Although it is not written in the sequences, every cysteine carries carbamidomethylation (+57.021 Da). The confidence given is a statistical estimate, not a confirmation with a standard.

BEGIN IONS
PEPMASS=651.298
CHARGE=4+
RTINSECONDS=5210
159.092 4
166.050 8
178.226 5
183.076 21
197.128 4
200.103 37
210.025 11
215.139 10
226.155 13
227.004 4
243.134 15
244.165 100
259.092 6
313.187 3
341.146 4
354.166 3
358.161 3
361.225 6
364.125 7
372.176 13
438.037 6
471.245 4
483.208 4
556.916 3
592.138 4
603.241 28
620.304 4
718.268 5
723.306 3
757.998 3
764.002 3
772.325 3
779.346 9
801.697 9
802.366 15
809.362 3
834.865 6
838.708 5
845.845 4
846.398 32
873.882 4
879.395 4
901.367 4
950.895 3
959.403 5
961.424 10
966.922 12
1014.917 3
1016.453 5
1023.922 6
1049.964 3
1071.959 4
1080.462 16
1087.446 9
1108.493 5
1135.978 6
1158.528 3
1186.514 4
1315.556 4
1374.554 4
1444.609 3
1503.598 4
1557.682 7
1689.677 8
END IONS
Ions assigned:
imm(W)	159.092
b2-NH3	183.076
b2	200.103
internal LE-CO	215.139
y2-H2O	226.155
internal LE	243.134
y2	244.165
internal EE	259.092
b3	313.187
internal PEN	341.146
internal LEE-H2O	354.166
internal EEV	358.161
internal LEE	372.176
internal LEEV	471.245
internal PENFD	603.241
y5	620.304
y18 3+	764.002
y19 3+	801.697
y13 2+	809.362
y7	846.398
y14 2+	873.882
y8	961.424
y15 2+	966.922
y16 2+	1016.453
y9	1108.493
Peptide: AQLEEVWEKEDHFDPENFDPK, 99%
Modified residues: none | Matched intensity: 62% | Cleavages seen: 11 of 20 | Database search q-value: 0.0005 | From protein: EF-hand domain-containing protein (A0A8W8N8A7)

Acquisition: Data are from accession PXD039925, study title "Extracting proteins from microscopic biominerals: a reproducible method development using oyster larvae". The sample comes from Magallana hongkongensis. Sample conditions: material: larval shell; time: larva. Digestion: trypsin. Spectra were acquired by HCD fragmentation; the instrument was Orbitrap Fusion Lumos.